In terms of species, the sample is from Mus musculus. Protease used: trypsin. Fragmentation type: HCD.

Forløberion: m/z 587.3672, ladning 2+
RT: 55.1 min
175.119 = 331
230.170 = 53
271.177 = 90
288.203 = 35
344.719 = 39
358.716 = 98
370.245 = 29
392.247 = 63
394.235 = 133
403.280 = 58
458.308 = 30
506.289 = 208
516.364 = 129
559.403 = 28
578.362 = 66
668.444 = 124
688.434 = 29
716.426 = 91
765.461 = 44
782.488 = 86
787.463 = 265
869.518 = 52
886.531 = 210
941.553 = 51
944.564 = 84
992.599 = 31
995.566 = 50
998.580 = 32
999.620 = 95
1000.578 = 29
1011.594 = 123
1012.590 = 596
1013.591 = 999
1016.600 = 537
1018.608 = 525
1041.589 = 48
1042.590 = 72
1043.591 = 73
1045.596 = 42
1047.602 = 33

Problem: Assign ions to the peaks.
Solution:
175.119 y(1)
787.463 b(5)
886.531 b(6)
506.289 b(2)
668.444 y(6)
999.620 b(7)
716.426 b(4)
271.177 y(2)-NH3
782.488 y(7)
578.362 prec-H2O++
392.247 b(1)
765.461 y(7)-NH3
288.203 y(2)
458.308 y(4)
370.245 y(3)-NH3
688.434 a(4)

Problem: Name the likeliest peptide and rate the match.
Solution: [TMTpro]-SNPLAVLR [0.99]

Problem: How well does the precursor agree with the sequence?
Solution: The computed m/z is 587.3674; the error is therefore -0.3 ppm.

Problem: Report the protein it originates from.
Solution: (Lyso)-N-acylphosphatidylethanolamine lipase (Abhd4, Q8VD66), residues 201 to 208.